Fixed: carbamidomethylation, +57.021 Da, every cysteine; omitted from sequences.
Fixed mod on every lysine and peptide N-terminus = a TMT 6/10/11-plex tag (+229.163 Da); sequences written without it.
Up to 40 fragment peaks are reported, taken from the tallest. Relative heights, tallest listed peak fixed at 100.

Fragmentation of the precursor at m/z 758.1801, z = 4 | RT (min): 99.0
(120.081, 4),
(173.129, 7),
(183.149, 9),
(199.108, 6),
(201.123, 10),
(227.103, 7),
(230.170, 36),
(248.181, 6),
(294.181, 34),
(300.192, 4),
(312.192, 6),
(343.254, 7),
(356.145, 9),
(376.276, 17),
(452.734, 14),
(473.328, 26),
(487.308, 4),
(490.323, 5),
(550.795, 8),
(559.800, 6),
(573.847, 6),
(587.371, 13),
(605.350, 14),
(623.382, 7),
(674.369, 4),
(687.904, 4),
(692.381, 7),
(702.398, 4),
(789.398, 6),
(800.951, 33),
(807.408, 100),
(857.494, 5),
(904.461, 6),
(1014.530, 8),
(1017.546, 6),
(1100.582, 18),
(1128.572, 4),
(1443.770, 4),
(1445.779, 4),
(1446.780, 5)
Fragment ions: 376.276 is y1+ +K, 473.328 is y2+ +P, 587.371 is y3+ +N, 702.398 is y4+ +D, 573.847 is y6++ +SK, 623.382 is y7++ +V, 687.904 is y8++ +E, 800.951 is y10++ +PE, 857.494 is y11++ +L, 343.254 is b1+ +L, 490.323 is b2+ +F, 605.350 is b3+ +D, 692.381 is b4+ +S, 807.408 is b5+ +D, 904.461 is b6+ +P, 1017.546 is b7+ +I, 674.369 is b4-H2O+, 789.398 is b5-H2O+, 1100.582 is b8-H2O+, 173.129 is internal TV-CO, 199.108 is internal PE-CO, 201.123 is internal TV, 227.103 is internal PE, 294.181 is internal PIT-H2O, 300.192 is internal TVV, 312.192 is internal PIT, 356.145 is internal PEE, 120.081 is immonium F, 230.170 is intact tag
Proposed sequence: LFDSDPITVVLPEEVSKDNPK
Conf.: very high
Modified residues: only the fixed ones
Calculated mass: 3028.6941 Da
Precursor mass error: -0.9 ppm
Backbone bonds with an ion: 16 of 20
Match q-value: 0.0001
Observed mass: 3028.691 Da

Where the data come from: Sample origin: Mus musculus. Sample details: material: liver. Proteins were proteolysed with trypsin. For these measurements the instrument was Q Exactive HF.